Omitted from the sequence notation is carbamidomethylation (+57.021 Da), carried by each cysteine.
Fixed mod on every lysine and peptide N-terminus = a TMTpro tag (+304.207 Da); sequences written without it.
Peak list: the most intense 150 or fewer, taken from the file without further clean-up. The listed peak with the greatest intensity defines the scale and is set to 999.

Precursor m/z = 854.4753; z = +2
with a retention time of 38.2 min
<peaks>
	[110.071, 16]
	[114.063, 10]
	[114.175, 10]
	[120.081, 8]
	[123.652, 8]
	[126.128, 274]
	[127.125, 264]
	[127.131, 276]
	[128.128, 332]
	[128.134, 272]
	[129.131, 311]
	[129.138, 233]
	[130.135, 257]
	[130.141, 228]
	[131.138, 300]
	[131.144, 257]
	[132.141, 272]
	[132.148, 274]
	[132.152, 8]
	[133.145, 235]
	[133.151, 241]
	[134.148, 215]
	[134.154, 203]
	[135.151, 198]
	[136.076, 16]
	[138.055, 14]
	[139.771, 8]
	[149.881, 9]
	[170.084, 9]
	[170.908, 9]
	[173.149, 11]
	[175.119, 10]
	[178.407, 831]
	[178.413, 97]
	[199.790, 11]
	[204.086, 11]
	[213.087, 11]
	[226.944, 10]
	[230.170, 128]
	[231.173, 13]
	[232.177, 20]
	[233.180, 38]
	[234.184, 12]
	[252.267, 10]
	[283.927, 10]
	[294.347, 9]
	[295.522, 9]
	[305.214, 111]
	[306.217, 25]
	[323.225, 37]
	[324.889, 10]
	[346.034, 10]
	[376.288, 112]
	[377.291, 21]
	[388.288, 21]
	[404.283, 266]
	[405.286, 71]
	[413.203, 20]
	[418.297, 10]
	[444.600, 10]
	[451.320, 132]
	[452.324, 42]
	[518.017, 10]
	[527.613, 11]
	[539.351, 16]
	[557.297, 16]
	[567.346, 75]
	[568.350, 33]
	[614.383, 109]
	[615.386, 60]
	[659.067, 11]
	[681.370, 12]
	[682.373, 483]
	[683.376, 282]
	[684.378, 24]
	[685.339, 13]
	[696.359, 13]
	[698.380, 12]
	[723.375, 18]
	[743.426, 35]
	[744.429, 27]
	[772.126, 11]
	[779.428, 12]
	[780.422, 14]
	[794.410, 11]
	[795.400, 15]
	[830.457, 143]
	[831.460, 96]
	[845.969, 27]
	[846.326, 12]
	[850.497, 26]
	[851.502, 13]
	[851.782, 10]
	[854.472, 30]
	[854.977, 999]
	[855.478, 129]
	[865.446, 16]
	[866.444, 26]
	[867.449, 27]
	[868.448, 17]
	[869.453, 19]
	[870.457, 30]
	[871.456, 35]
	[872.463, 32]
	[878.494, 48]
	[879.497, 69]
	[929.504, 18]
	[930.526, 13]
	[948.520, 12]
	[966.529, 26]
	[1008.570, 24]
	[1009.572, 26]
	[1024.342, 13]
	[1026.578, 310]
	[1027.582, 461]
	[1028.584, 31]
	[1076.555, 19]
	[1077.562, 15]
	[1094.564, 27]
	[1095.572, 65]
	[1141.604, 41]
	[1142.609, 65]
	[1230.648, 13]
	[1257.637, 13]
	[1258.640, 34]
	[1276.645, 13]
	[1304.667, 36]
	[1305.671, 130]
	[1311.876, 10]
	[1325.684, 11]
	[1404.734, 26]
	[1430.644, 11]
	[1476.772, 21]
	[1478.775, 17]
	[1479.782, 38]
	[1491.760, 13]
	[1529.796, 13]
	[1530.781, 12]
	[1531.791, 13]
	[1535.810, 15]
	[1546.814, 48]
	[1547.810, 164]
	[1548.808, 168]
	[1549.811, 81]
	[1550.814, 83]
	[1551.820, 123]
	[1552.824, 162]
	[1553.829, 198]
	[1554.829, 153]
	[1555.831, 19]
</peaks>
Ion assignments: 451.320 = y1, 614.383 = y2, 743.426 = y3, 830.457 = y4, 1026.578 = y6, 1141.604 = y7, 1304.667 = y8, 404.283 = b1, 567.346 = b2, 682.373 = b3, 779.428 = b4, 878.494 = b5, 1094.564 = b7, 1257.637 = b8, 1008.570 = y6-H2O, 1076.555 = b7-H2O, 376.288 = a1, 539.351 = a2, 850.497 = a5, 845.969 = parent-NH3^2, 854.472 = parent^2, 413.203 = PVSE internal, 136.076 = imm. Y, 305.214 = intact tag, 126.128 = reporter ion, 127.125 = reporter ion, 127.131 = reporter ion, 128.128 = reporter ion, 128.134 = reporter ion, 129.131 = reporter ion, 129.138 = reporter ion, 130.135 = reporter ion, 130.141 = reporter ion, 131.138 = reporter ion, 131.144 = reporter ion, 132.141 = reporter ion, 132.148 = reporter ion, 132.152 = reporter ion, 133.145 = reporter ion, 133.151 = reporter ion, 134.148 = reporter ion, 134.154 = reporter ion, 135.151 = reporter ion, 306.217 = intact tag isotope, 377.291 = a1 isotope, 405.286 = b1 isotope, 452.324 = y1 isotope, 568.350 = b2 isotope, 615.386 = y2 isotope, 683.376 = b3 isotope, 684.378 = b3 2nd isotope, 744.429 = y3 isotope, 831.460 = y4 isotope, 851.502 = a5 isotope, 1009.572 = y6-H2O isotope, 1077.562 = b7-H2O isotope
Leading candidate: VYDPVSEYK
Match confidence: 99%
Modified residues: only the fixed ones; Calculated monoisotopic mass: 1706.9376 Da; Intensity explained: 59%; Cleavages seen: 8 of 8; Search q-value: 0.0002; Source protein: Phosphatidylinositol-3-phosphate phosphatase MTMR1 (MTMR1, Q13613); Species: Homo sapiens; Observed mass: 1706.936 Da; Order taken from the database: none

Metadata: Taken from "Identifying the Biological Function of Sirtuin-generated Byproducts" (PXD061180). The sample was sourced from Homo sapiens. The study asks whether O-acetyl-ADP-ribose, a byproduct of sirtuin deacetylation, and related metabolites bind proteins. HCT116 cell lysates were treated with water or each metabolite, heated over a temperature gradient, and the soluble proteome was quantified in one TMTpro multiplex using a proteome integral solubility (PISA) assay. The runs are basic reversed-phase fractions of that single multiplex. Sample conditions: strain: HCT116; material: cell lysate; extract: soluble fraction after 48-58 °C heat gradient; multiplexed treatments: water control, O-acetyl-ADP-ribose, ADP-ribose, nicotinamide, NAD, AMP (1 mM each). Digestion of the proteins employed trypsin. Setup: Orbitrap Fusion Lumos, HCD.